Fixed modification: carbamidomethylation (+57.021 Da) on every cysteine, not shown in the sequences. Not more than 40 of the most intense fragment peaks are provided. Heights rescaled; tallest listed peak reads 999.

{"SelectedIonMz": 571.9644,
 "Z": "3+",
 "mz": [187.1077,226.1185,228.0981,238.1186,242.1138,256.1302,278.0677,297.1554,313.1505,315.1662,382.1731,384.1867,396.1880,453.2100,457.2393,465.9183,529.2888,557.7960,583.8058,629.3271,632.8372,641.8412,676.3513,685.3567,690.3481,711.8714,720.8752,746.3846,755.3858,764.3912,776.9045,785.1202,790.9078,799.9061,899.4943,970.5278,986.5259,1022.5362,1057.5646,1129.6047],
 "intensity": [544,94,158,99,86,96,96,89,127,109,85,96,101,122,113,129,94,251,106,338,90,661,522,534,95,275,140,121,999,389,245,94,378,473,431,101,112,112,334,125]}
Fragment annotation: 187.1077 y2 +AP, 315.1662 b3 +KAD, 629.3271 b6 +KAD, 899.4943 b9 +KAA, 970.5278 b10 +A, 1057.5646 b11 +S, 529.2888 b11++, 557.7960 b12++ +G, 641.8412 b14++ +PA, 685.3567 b15++ +S, 720.8752 b16++ +A, 764.3912 b17++ +S, 799.9061 b18++ +A, 256.1302 y3-H2O, 297.1554 b3-H2O, 632.8372 b14-H2O++, 676.3513 b15-H2O++, 711.8714 b16-H2O++, 755.3858 b17-H2O++, 790.9078 b18-H2O++, 226.1185 internal GPA, 242.1138 internal SGP, 313.1505 internal ASGP
Best candidate: KADKADKAAASGPASASAP
Estimated confidence: very strong, 99%
PTMs: none
Chemical formula: C71H120N22O27
Calculated mass: 1712.8693 Da
Mass error: +1.2 ppm
Bond coverage: 11 of 18
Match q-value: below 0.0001
From protein: Integral membrane protein 2C (Itm2c, Q91VK4)
Order not fixed by the main ion series: K1-D3, K4-D6, K7-A9, P13-A14

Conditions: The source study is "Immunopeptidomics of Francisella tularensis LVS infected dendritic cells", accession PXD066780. Note that the peptides were measured with no protease digestion. Recorded on Q Exactive.